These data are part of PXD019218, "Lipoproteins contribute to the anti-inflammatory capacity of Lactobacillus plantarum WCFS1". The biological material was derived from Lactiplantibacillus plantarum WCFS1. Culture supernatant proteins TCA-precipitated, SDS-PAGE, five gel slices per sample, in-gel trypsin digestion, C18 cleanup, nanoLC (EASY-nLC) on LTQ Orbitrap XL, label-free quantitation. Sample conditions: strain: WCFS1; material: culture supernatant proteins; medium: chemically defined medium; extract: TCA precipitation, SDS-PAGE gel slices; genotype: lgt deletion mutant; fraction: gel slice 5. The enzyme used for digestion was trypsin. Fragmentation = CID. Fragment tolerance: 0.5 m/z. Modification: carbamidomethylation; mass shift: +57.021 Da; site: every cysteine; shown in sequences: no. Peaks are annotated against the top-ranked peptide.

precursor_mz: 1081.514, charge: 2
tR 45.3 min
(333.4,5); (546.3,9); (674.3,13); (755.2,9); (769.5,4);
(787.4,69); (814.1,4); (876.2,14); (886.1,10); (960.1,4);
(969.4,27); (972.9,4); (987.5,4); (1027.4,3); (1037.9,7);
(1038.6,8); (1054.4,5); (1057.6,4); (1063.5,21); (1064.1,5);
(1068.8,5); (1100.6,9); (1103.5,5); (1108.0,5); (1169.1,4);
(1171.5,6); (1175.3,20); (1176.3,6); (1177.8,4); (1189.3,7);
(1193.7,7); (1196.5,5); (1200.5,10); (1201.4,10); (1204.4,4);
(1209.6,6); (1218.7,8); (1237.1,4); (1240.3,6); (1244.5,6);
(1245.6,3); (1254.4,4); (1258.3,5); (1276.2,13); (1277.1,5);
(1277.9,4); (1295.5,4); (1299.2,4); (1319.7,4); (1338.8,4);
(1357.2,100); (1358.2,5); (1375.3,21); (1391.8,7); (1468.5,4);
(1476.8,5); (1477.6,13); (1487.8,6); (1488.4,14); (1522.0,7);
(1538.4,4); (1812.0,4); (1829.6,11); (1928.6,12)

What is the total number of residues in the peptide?
The peptide has 19 residues.

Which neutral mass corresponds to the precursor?
Mass (neutral) 2161.013 Da, computed as (m/z − 1.00728) × 2.

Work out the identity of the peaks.
546.3	y5
674.3	y6
787.4	y7
987.5	y9
1189.3	y11
876.2	y16^2+
755.2	b6
886.1	b7
1175.3	b10
1276.2	b11
1375.3	b12
1488.4	b13
1829.6	b16
1928.6	b17
1171.5	y11-18
1258.3	b11-18
1357.2	b12-18
969.4	y17^2+ or y9-18
1176.3	b10 isotope
1277.1	b11 isotope

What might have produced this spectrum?
[Gln->pyro-Glu]-QIWDNDMSDSTVLQNVVSK (confident, 99%)